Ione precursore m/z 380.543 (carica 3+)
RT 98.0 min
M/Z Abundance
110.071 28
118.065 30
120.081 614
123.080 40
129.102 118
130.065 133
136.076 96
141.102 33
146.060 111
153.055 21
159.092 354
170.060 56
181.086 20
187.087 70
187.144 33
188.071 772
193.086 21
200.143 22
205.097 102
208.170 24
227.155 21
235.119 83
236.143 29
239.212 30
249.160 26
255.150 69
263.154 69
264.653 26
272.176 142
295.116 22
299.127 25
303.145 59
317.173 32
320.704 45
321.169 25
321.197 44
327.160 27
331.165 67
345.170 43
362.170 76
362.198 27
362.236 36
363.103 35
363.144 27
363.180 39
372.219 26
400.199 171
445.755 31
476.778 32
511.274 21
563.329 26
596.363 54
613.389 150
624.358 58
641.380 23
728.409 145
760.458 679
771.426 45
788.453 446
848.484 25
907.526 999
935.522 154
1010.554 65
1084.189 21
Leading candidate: RSARGIFFW (prob. 0.99)
Modifications: none
Theoretical neutral mass: 1138.6036 Da
Intensity explained: 55%
Bonds covered: 5 of 8
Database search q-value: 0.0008
Peaks accounted for:
  120.08 imm(F)
  159.09 imm(W)
  187.09 y1-H2O
  205.10 y1
  236.14 b4^2+
  264.65 b5^2+
  321.20 b6^2+
  511.27 b5-NH3
  613.39 a6
  624.36 b6-NH3
  641.38 b6
  760.46 a7
  771.43 b7-NH3
  788.45 b7
  907.53 a8
  935.52 b8

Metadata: Sampled organism(s): Homo sapiens. The sample: material: primary tumor tissue (colon); clinical group: colorectal adenocarcinoma; extract: HLA class I peptides (W6/32 immunoprecipitation). Proteolytic digestion was not part of the sample preparation. MS used: Orbitrap Ascend.